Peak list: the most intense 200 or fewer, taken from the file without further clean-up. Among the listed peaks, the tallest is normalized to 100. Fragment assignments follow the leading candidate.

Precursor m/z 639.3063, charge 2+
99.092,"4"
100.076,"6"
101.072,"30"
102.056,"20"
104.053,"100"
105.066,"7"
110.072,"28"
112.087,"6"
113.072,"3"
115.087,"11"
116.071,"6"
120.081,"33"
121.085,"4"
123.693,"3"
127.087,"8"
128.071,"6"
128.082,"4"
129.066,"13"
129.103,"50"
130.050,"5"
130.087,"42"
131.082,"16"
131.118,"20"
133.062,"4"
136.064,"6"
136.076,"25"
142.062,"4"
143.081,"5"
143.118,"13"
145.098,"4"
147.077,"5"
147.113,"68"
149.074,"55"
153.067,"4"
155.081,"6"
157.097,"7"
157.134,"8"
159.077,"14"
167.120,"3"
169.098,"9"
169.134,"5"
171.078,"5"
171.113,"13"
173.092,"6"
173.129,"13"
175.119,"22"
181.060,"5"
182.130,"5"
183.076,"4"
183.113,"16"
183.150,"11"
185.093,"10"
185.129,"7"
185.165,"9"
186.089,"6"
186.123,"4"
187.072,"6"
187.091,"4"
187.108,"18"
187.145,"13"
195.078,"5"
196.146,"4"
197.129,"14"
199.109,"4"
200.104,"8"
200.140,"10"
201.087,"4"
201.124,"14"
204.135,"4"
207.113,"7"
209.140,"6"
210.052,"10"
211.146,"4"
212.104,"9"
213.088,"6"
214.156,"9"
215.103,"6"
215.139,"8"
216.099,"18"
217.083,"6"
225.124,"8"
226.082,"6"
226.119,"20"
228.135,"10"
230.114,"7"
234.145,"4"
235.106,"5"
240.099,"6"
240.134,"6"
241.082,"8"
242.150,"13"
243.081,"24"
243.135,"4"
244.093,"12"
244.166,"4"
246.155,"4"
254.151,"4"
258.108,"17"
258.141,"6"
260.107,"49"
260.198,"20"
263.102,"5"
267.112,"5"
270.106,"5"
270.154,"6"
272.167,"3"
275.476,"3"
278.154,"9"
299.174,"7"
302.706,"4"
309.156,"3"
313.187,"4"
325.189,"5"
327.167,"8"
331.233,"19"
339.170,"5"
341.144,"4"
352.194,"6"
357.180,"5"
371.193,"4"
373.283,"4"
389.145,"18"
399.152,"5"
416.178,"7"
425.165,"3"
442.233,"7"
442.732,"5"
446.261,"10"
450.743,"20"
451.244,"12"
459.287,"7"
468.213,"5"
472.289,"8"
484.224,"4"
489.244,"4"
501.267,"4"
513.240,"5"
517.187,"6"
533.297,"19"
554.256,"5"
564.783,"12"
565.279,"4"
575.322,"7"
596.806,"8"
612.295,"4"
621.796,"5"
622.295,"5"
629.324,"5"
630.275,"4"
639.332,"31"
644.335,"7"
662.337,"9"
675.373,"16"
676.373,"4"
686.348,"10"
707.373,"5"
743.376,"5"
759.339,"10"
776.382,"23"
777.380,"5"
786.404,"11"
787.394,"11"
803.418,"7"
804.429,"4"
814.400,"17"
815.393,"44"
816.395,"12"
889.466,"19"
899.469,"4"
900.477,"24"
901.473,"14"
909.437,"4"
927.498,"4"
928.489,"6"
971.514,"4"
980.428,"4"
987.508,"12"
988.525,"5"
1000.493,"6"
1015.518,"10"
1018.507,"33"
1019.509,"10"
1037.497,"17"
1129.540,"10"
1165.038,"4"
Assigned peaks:
147.113  y1 +K
260.198  y2 +L
331.233  y3 +A
446.261  y4 +D
533.297  y5 +S
662.337  y6 +E
776.382  y7 +N
889.466  y8 +L
1018.507  y9 +E
260.107  b2 +MQ
389.145  b3 +E
129.103  y1-H2O
130.087  y1-NH3
1000.493  y9-H2O
1129.540  y10-NH3
564.783  y10-H2O++
243.081  b2-NH3
484.224  b4-H2O
339.170  int. ELN-H2O
357.180  int. ELN
371.193  int. QEL
101.072  immonium Q
102.056  immonium E
104.053  immonium M
777.380  y7 isotope
1019.509  y9 isotope
Peptide call: MQELNESDALK
Confidence: very strong
Lower-ranked matches: nothing close
Modified residues: none; Share of listed intensity explained: 31%; Backbone bonds with an ion: 9 of 10; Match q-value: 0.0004; Measured neutral mass: 1276.598 Da; Order not shown by the fragments: M1-Q2
Likely interfering peptide: LQGASDC(cam)SSLLK (2+), giving b2 242.150, b3 299.174, y3 373.283, y6 707.373, y8 909.437, y10 1037.497

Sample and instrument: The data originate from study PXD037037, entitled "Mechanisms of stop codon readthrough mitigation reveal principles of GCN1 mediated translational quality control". Species listed for the study: Caenorhabditis elegans and Homo sapiens. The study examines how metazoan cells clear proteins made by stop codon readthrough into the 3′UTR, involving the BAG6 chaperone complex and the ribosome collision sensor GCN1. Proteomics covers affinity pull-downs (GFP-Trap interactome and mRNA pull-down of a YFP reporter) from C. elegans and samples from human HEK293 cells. The peptides result from digestion with trypsin. The instrument in this experiment was Q Exactive HF; ions were fragmented by HCD.